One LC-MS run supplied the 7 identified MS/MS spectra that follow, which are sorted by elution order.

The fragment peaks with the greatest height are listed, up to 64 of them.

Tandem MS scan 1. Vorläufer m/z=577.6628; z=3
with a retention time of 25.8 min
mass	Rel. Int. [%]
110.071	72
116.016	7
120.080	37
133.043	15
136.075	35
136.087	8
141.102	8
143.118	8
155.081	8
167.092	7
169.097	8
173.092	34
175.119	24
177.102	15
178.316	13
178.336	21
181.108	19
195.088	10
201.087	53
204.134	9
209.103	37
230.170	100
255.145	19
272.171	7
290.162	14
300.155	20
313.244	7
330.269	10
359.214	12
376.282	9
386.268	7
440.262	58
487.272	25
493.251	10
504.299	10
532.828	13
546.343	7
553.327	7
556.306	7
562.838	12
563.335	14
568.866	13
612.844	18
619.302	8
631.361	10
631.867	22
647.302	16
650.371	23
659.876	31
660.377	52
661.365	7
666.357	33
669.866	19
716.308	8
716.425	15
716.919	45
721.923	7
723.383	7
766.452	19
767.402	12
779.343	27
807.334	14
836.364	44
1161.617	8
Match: AEVLGHK[TMT6plex]TPEPAPR (99%)
PTMs: a TMT 6/10/11-plex tag on K7; Backbone bonds with an ion: 10 of 13; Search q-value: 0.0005; Precursor neutral mass: 1729.967 Da
Marked peaks: 110.071 [imm H] | 173.092 [a2] | 175.119 [y1] | 201.087 [b2] | 230.170 [tag ion] | 255.145 [y2-NH3] | 272.171 [y2] | 300.155 [b3] | 440.262 [y4] | 562.838 [y8^2] | 563.335 [y8^2 13C] | 631.361 [y9^2] | 659.876 [y10^2] | 666.357 [y6] | 767.402 [y7]

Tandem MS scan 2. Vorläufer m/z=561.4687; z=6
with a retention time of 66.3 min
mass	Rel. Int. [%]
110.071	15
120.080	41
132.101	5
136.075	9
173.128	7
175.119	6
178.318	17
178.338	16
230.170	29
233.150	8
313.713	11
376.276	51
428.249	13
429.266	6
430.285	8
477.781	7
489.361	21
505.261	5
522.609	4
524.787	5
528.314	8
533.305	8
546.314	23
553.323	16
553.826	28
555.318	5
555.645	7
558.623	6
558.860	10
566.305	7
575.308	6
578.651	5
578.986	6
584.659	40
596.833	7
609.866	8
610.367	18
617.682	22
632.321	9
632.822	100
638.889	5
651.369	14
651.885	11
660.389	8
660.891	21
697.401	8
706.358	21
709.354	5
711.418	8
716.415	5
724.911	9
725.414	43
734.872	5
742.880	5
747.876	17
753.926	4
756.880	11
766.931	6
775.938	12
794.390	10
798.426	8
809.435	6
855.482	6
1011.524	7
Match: [TMT6plex]-DVFREATTDFTVDSRPLTQVGGDHIK[TMT6plex] at M+1 (99%)
PTMs: a TMT 6/10/11-plex tag on the N-terminus and a TMT 6/10/11-plex tag on K26; Backbone bonds with an ion: 13 of 25; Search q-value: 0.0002; Precursor neutral mass: 3362.769 Da (M+1 peak)
Marked peaks: 110.071 [imm H] | 120.080 [imm F] | 230.170 [tag ion] | 313.713 [y3^2] | 376.276 [y1] | 428.249 [y6^2] | 477.781 [y7^2] | 489.361 [y2] | 524.787 [b7^2] | 533.305 [y8-NH3^2] | 546.314 [y13^3] | 566.305 [b8-H2O^2] | 575.308 [b8^2] | 584.659 [y14^3] | 617.682 [y15^3] | 632.822 [b9^2] | 651.369 [y16^3] | 697.401 [y11^2] | 706.358 [b10^2] | 747.876 [b11-H2O^2] | 756.880 [b11^2] | 855.482 [y6]

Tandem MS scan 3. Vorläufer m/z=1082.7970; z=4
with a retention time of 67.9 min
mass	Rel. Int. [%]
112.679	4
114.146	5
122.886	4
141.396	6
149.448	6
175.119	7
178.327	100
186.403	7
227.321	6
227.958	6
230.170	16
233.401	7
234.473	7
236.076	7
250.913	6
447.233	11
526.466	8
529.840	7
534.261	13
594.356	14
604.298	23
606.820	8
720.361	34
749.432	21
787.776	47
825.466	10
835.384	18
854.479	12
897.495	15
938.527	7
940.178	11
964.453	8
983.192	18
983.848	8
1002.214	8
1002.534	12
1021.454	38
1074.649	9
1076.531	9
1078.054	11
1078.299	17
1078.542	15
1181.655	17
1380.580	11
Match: [TMT6plex]-MQDIK[TMT6plex]LPLSK[TMT6plex]GTMDDISQEEGSSQGEDSVSGSQR at M+1 (90%)
PTMs: a TMT 6/10/11-plex tag on the N-terminus, a TMT 6/10/11-plex tag on K5 and a TMT 6/10/11-plex tag on K10; Backbone bonds with an ion: 16 of 33; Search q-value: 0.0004; Precursor neutral mass: 4327.159 Da (M+1 peak)
Marked peaks: 175.119 [y1] | 230.170 [tag ion] | 447.233 [y4] | 534.261 [y5] | 594.356 [b6^2] | 604.298 [b3] | 720.361 [y7] | 749.432 [b14^3] | 787.776 [b15^3] | 825.466 [b16^3] | 835.384 [y8] | 854.479 [b17^3] | 940.178 [b19^3] | 983.192 [b20^3] | 1002.214 [b21^3] | 1021.454 [y10] | 1074.649 [b5] | 1078.054 [precursor-H2O^4] | 1078.299 [precursor-NH3^4] | 1078.542 [precursor-NH3^4 13C] | 1380.580 [y14]

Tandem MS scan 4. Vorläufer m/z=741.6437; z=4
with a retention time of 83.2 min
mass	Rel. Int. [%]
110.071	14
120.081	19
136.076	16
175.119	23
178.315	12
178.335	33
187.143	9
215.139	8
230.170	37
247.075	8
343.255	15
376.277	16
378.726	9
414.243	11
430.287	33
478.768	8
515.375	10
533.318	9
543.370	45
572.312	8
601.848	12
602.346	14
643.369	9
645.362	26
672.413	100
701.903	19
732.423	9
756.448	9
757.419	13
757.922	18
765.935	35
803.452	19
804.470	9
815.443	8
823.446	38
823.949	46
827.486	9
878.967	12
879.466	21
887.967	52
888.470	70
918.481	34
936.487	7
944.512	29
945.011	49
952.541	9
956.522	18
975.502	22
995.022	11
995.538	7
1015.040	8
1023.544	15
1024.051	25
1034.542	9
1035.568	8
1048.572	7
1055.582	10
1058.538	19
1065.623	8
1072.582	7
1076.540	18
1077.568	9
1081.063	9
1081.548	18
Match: [TMT6plex]-ISIEMN[Deamidated]GTLEDQLSHLK[TMT6plex]QYER (99%)
PTMs: a TMT 6/10/11-plex tag on the N-terminus, deamidation on N6 and a TMT 6/10/11-plex tag on K17; Backbone bonds with an ion: 17 of 20; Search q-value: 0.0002; Precursor neutral mass: 2962.546 Da
Marked peaks: 110.071 [imm H] | 136.076 [imm Y] | 175.119 [y1] | 187.143 [internal-TL-CO] | 215.139 [internal-TL] | 230.170 [tag ion] | 247.075 [internal-MN[Deamidated]] | 343.255 [b1] | 430.287 [b2] | 515.375 [a3] | 533.318 [y6^2] | 543.370 [b3] | 601.848 [y7^2] | 602.346 [y7^2 13C] | 645.362 [y8^2] | 672.413 [b4] | 701.903 [y9^2] | 757.419 [y10-NH3^2] | 757.922 [y10-NH3^2 13C] | 765.935 [y10^2] | 803.452 [b5] | 823.446 [y11^2] | 823.949 [y11^2 13C] | 878.967 [y12-H2O^2] | 879.466 [y12-H2O^2 13C] | 887.967 [y12^2] | 888.470 [y12^2 13C] | 918.481 [b6] | 944.512 [y13^2] | 945.011 [y13^2 13C] | 952.541 [y5] | 975.502 [b7] | 1015.040 [y15-NH3^2] | 1023.544 [y15^2] | 1024.051 [y15^2 13C] | 1058.538 [b8-H2O] | 1065.623 [y6] | 1076.540 [b8] | 1081.063 [y16^2]

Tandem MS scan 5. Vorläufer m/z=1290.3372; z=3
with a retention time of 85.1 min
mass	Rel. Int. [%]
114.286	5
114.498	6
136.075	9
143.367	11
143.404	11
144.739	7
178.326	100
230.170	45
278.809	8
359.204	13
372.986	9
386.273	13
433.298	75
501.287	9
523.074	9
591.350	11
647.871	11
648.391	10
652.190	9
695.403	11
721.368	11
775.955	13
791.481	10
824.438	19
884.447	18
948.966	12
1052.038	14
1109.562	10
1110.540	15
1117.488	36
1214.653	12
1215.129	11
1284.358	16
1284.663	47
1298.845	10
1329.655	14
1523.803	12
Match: [TMT6plex]-RGFEVVYMTEPIDEYC[Carbamidomethyl]VQQLK[TMT6plex]EFDGK[TMT6plex] at M+1 (90%)
PTMs: a TMT 6/10/11-plex tag on the N-terminus, carbamidomethylation on C16, a TMT 6/10/11-plex tag on K21 and a TMT 6/10/11-plex tag on K26; Backbone bonds with an ion: 7 of 25; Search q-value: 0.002; Precursor neutral mass: 3867.990 Da (M+1 peak)
Marked peaks: 136.075 [imm Y] | 230.170 [tag ion] | 386.273 [b1] | 433.298 [y2] | 591.350 [y6^2] | 695.403 [y4] | 721.368 [b10^2] | 775.955 [y9^2] | 824.438 [y5]

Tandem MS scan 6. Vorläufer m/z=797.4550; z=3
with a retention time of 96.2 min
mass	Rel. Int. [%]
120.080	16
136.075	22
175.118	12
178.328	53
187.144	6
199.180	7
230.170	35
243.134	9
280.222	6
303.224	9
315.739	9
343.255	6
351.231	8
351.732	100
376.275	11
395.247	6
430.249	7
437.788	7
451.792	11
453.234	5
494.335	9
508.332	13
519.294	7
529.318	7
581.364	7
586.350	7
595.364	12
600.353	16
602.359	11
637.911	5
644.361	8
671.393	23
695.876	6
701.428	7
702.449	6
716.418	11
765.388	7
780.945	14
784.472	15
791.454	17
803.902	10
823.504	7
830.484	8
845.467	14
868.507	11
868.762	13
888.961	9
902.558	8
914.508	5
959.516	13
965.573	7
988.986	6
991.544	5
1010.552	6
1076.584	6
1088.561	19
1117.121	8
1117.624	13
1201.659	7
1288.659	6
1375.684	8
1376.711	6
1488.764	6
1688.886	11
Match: [TMT6plex]-K[TMT6plex]N[Deamidated]SLISSLEEEVSILNR (99%)
PTMs: a TMT 6/10/11-plex tag on the N-terminus, a TMT 6/10/11-plex tag on K1 and deamidation on N2; Backbone bonds with an ion: 12 of 16; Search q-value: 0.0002; Precursor neutral mass: 2389.343 Da
Marked peaks: 175.118 [y1] | 230.170 [tag ion] | 243.134 [internal-LE] | 351.732 [b2^2] | 395.247 [b3^2] | 451.792 [b4^2] | 508.332 [b5^2] | 586.350 [b7-H2O^2] | 595.364 [b7^2] | 602.359 [y5] | 701.428 [y6] | 702.449 [b2] | 716.418 [b9^2] | 780.945 [b10^2] | 791.454 [precursor-H2O^3] | 830.484 [y7] | 845.467 [b11^2] | 902.558 [b4] | 959.516 [y8] | 1088.561 [y9] | 1201.659 [y10] | 1288.659 [y11] | 1375.684 [y12] | 1488.764 [y13] | 1688.886 [y15]

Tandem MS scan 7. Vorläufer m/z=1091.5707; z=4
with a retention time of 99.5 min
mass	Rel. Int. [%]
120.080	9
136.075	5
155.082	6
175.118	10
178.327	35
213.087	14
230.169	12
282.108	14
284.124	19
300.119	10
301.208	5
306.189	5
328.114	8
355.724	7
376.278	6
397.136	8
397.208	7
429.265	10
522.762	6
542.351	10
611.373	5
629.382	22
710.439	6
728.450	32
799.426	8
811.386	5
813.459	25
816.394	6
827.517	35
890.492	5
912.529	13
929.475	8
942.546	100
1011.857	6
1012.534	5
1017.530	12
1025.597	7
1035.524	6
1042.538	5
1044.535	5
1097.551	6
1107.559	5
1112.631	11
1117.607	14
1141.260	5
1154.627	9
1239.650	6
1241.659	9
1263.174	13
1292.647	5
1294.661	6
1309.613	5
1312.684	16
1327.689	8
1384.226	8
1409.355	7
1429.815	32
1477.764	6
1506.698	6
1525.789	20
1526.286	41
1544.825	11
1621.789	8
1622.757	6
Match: [TMT6plex]-AQLSVVDPDSAPGEIEYEVQRAPHN[Deamidated]GFLSLVGGGLGPVTR at M+1 (90%)
PTMs: a TMT 6/10/11-plex tag on the N-terminus and deamidation on N25; Backbone bonds with an ion: 21 of 39; Precursor neutral mass: 4362.254 Da (M+1 peak)
Marked peaks: 120.080 [imm F] | 136.075 [imm Y] | 155.082 [internal-PG] | 175.118 [y1] | 213.087 [internal-DP] | 230.169 [tag ion] | 282.108 [internal-PDS-H2O] | 284.124 [internal-PGE] | 300.119 [internal-PDS] | 301.208 [b1] | 328.114 [internal-DPD] | 397.208 [internal-PGEI] | 429.265 [b2] | 542.351 [b3] | 611.373 [b4-H2O] | 629.382 [b4] | 710.439 [b5-H2O] | 728.450 [b5] | 813.459 [y9] | 827.517 [b6] | 912.529 [y10] | 942.546 [b7] | 1017.530 [y29^3] | 1025.597 [y11] | 1112.631 [y12] | 1154.627 [b9] | 1241.659 [b10] | 1263.174 [y24^2] | 1292.647 [b22^2] | 1312.684 [b11] | 1327.689 [y25^2] | 1384.226 [y26^2] | 1429.815 [y15] | 1525.789 [y29^2] | 1526.286 [y29^2 13C] | 1544.825 [y16]

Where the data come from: Species: Homo sapiens. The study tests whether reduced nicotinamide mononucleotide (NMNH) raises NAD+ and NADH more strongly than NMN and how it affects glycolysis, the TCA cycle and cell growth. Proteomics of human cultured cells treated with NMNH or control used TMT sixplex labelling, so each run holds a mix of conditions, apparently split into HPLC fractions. Experimental condition: material: cultured cells. Proteins were digested with trypsin. Precursors were fragmented using HCD; instrument: Orbitrap Fusion Lumos.